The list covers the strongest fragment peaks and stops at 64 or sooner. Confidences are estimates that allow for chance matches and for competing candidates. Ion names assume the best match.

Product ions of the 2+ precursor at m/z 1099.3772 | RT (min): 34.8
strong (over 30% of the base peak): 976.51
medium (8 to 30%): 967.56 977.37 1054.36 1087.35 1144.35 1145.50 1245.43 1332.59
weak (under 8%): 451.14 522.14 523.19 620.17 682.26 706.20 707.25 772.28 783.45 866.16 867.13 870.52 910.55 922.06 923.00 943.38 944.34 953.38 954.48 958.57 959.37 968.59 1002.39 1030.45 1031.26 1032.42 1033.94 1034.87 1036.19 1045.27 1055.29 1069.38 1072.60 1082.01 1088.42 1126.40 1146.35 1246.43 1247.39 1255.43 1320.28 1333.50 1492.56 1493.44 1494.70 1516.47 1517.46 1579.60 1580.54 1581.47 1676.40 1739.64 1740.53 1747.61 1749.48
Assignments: y4 at 451.14, y5 at 522.14, y6 at 682.26, y7 at 783.45, y8 at 943.38, y9 at 1030.45, y10 at 1087.35, y11 at 1144.35, y12 at 1245.43, y13 at 1332.59, y14 at 1492.56, y15 at 1579.60, y16 at 1739.64, y16++ at 870.52, y18++ at 976.51, y19++ at 1033.94, b6 at 706.20, b7 at 866.16, b8 at 953.38, b9 at 1054.36, b12 at 1255.43, b14 at 1516.47, b15 at 1676.40, b16 at 1747.61, y10-H2O at 1069.38, y11-H2O at 1126.40, y18-H2O++ at 967.56, b9-H2O at 1036.19, y5 13C at 523.19, b7 13C at 867.13, y8 13C at 944.34, y9 13C at 1031.26, b9 13C at 1055.29, y10 13C at 1088.42, y11 13C at 1145.50, y12 13C at 1246.43, y13 13C at 1333.50, y14 13C at 1493.44, y16 13C at 1740.53
What it could be:
1. MDPDC[+57.0215]SC[+57.0215]STGGSC[+57.0215]TC[+57.0215]AGSC[+57.0215]K [99%]
Elemental formula: C78H128N26O36S6
Calculated mass: 2196.7309 Da
Precursor error: +4.1 ppm
Matched intensity: 75%
Bonds covered: 15 of 19
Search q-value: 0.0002
Neutral mass: 2196.740 Da

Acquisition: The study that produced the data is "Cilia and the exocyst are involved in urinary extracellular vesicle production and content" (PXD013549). Material from Canis lupus familiaris was analysed. Experimental condition: strain: MDCK; material: extracellular vesicles from conditioned medium; medium: MEM with 5% exosome-depleted FBS; extract: ultracentrifugation pellet, tryptic digest. The proteins were cleaved with trypsin. Spectrometer: LTQ Orbitrap Elite. Expect fragment mass errors of up to 0.5 m/z.